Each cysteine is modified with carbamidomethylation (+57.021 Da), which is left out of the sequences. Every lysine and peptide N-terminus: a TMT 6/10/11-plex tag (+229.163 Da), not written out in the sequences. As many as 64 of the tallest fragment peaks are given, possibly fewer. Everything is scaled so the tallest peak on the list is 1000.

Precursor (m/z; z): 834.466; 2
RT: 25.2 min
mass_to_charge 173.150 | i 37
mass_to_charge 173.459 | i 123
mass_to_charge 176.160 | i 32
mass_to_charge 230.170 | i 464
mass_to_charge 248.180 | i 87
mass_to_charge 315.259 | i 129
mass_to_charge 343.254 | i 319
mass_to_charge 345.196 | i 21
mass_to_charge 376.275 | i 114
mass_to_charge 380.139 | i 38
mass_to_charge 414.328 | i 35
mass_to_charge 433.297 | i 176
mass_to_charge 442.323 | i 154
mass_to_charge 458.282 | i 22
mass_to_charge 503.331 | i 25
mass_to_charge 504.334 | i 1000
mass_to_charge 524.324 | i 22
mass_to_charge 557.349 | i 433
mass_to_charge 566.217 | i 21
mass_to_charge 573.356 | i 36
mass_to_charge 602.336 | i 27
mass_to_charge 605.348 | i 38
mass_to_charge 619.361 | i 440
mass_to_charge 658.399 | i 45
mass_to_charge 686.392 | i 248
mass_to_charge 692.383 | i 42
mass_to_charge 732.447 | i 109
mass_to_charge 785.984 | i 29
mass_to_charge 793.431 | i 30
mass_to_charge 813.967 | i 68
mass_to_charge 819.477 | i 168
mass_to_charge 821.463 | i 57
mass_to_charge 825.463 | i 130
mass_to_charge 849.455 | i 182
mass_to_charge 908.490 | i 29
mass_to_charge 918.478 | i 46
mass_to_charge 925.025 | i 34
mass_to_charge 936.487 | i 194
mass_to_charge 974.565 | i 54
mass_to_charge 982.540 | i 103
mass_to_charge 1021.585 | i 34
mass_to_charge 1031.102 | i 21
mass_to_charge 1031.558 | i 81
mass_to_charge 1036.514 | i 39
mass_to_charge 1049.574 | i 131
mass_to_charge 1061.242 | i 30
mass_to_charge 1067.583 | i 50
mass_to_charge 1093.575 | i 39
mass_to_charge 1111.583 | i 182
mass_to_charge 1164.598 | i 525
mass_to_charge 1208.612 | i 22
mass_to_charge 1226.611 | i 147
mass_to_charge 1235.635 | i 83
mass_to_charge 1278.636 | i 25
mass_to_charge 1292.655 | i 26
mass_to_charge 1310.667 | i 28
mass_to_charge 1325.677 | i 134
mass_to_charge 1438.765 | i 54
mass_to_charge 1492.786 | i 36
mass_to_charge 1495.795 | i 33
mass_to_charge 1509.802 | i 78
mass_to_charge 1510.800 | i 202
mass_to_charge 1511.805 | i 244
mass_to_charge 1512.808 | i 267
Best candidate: LVDEYSLN(+0.98)AGK (confidence 99%)
Modifications: deamidation on N8
Monoisotopic mass: 1666.9183 Da
Protein: Hexokinase-1 (HK1, P19367)
Location: 728-738
Species: Homo sapiens
Measured neutral mass: 1666.917 Da
Matched peaks:
376.275 → y1
433.297 → y2
504.334 → y3
619.361 → y4
732.447 → y5
819.477 → y6
982.540 → y7
1111.583 → y8
1226.611 → y9
1325.677 → y10
343.254 → b1
442.323 → b2
557.349 → b3
686.392 → b4
849.455 → b5
936.487 → b6
1049.574 → b7
1164.598 → b8
1235.635 → b9
1292.655 → b10
602.336 → y4-NH3
1093.575 → y8-H2O
918.478 → b6-H2O
1031.558 → b7-H2O
315.259 → a1
414.328 → a2
658.399 → a4
821.463 → a5
908.490 → a6
825.463 → precursor-H2O²⁺
230.170 → whole tag

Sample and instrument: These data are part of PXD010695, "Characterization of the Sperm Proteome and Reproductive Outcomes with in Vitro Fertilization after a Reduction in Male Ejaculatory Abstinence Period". The sample is from Homo sapiens. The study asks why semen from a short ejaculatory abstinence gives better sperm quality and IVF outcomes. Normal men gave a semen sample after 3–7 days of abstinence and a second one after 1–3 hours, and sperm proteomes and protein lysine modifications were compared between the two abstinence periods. Peptides were produced with trypsin as the protease. Setup: Orbitrap Fusion, HCD.